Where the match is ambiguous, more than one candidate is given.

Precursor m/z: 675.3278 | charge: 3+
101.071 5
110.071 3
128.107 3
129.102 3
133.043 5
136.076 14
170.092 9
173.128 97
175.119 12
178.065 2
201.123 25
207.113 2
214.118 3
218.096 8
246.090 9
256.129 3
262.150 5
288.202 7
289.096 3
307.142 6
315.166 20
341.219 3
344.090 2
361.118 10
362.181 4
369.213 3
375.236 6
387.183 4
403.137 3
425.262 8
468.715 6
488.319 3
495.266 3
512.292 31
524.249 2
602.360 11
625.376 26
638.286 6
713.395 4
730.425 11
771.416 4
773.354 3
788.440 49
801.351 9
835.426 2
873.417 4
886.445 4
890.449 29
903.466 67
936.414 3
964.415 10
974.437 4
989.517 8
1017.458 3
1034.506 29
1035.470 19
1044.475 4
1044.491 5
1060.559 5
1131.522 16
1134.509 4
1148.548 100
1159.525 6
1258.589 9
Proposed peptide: ATVDHNYYAVC(cam)QNLLSR (confidence 0.99)
Modified residues: carbamidomethylation on C11; Precursor mass error: +1.7 ppm; Explained intensity: 25%; Bonds covered: 13 of 16
What each peak is: imm Q 101.071, imm H 110.071, imm C(cam) 133.043, imm Y 136.076, y(1) 175.119, y(2) 262.150, int(NLL) 341.219, y(3) 375.236, b(4) 387.183, int(C(cam)QN) 403.137, y(4) 488.319, y(8)^2+ 495.266, b(5) 524.249, y(5) 602.360, b(6) 638.286, y(6)-NH3 713.395, y(6) 730.425, a(7) 773.354, b(7) 801.351, y(7)-NH3 873.417, y(7) 890.449, a(8) 936.414, b(8) 964.415, y(8) 989.517, b(9)-H2O 1017.458, b(9) 1035.470, y(9) 1060.559, b(10) 1134.509
Probably mixed in: TVNMDYLSHIR, charge 2, m/z 674.84; its peaks: b(2) 201.123, y(2) 288.202, b(3) 315.166, y(3) 425.262, y(4) 512.292, y(5) 625.376, y(6) 788.440, y(7) 903.466, y(8) 1034.506, y(9) 1148.548

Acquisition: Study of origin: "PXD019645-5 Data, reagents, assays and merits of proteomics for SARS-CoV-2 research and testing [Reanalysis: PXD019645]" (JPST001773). Peptides were produced with trypsin as the protease. For these measurements the instrument was Orbitrap Fusion Lumos.